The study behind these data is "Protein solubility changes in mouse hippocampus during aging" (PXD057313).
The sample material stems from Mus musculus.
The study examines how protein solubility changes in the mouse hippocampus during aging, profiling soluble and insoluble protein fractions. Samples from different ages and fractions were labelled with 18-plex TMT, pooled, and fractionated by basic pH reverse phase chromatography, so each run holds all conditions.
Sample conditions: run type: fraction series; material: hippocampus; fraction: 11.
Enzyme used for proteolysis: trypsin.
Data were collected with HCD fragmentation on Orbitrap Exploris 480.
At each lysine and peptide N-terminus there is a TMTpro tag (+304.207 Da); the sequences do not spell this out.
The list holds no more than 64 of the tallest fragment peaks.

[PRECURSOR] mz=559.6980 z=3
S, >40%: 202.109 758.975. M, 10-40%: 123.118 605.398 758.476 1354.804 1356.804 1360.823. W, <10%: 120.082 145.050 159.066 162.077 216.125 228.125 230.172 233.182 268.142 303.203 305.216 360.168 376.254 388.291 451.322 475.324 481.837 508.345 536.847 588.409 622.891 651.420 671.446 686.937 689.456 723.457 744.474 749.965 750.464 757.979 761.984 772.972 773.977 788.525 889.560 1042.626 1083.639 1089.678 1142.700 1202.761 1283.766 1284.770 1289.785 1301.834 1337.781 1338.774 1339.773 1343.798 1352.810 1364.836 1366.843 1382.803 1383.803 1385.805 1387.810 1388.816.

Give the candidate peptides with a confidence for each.
AVITVQRPGK
Estimated probability: 99%
Not ruled out: none found

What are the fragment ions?
303.203 y3^2; 305.216 cleaved tag; 376.254 b1; 451.322 y1; 475.324 b2; 508.345 y2; 536.847 b7^2; 588.409 b3; 605.398 y3; 651.420 y9^2; 671.446 b4-H2O; 689.456 b4; 744.474 y4-NH3; 788.525 b5; 889.560 y5; 1089.678 y7; 1202.761 y8; 1301.834 y9

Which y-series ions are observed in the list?
y1, y2, y3, y5, y7, y8 and y9.

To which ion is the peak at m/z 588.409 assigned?
You are looking at b3 at m/z 588.409, which corresponds to the first 3 residues (AVI), charge 1+.

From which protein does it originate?
Laminin subunit beta-1 (Lamb1, P02469), residues 627 to 636.